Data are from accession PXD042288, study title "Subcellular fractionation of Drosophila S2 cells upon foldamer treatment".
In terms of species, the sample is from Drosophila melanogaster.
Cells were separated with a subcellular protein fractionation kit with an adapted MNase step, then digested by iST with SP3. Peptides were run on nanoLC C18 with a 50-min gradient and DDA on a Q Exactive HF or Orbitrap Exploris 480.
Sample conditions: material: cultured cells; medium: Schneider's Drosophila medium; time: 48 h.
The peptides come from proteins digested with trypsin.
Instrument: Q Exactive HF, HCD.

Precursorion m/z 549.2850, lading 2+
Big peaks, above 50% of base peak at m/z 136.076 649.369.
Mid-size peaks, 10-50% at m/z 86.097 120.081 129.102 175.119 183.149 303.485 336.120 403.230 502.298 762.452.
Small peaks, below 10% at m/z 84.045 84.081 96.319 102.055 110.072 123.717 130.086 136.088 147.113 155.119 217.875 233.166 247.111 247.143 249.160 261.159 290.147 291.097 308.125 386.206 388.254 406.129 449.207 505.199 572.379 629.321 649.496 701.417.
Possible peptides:
* DGYLFVIDR, 99%
Molecular formula: C51H76N12O15
Monoisotopic mass: 1096.5553 Da
Intensity explained: 73%
Bonds covered: 6 of 8
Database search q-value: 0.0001
From protein: IP13241p (Dmel\CG18586, Q9VRQ5)
Residues whose order the peaks leave open: D1-Y3
Peak identities: 86.097 is imm(L/I); 120.081 is imm(F); 136.076 is imm(Y); 175.119 is y1; 233.166 is internal-LF-CO; 247.143 is internal-FV; 261.159 is internal-LF; 290.147 is y2; 308.125 is a3; 336.120 is b3; 386.206 is y3-NH3; 403.230 is y3; 449.207 is b4; 502.298 is y4; 649.369 is y5; 762.452 is y6